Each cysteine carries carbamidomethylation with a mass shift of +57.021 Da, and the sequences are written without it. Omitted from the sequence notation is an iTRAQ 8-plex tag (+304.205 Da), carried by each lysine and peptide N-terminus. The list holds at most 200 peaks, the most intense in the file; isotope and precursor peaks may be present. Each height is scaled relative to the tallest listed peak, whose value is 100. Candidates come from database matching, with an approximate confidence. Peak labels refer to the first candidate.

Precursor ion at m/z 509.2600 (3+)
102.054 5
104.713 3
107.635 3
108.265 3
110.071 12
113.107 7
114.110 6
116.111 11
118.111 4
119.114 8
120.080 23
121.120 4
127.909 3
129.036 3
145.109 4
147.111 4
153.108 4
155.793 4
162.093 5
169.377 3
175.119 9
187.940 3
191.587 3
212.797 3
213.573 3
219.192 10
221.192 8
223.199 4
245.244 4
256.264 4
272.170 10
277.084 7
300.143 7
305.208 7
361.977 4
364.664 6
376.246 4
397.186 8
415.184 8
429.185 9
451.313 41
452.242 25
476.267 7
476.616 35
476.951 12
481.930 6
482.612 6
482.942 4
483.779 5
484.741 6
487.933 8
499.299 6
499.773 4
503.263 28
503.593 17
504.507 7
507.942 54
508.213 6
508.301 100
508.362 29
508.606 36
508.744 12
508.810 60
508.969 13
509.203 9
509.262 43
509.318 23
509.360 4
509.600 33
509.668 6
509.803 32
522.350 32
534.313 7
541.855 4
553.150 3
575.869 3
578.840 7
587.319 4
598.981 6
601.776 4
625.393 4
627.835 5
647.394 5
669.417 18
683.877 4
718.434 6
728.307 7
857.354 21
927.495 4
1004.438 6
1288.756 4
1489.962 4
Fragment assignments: y1 at 451.313 | y2 at 522.350 | y3 at 669.417 | y5 at 927.495 | b1 at 452.242 | b4 at 857.354 | b5 at 1004.438 | precursor-H2O^3 at 503.263 | precursor^3 at 509.262 | imm(E) at 102.054 | intact tag at 305.208 | reporter ion at 113.107 | reporter ion at 114.110 | reporter ion at 116.111 | reporter ion at 118.111 | reporter ion at 119.114 | reporter ion at 121.120 | precursor-H2O^3 13C at 503.593 | precursor^3 13C at 509.600
Candidate: M[Oxidation]M[Oxidation]EEFAK (0.90)
Modified residues: oxidation on M1 and oxidation on M2; Molecular formula: C52[13C]14H108N14[15N]2O20S2; Theoretical neutral mass: 1524.7778 Da; Precursor mass error: -12.8 ppm; Bond coverage: 5 of 6; Species: Phaeodactylum tricornutum; Observed mass: 1524.758 Da

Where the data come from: Sampled organism(s): Phaeodactylum tricornutum. Experimental condition: material: cells. Digested with trypsin. Data were collected on LTQ Orbitrap Velos.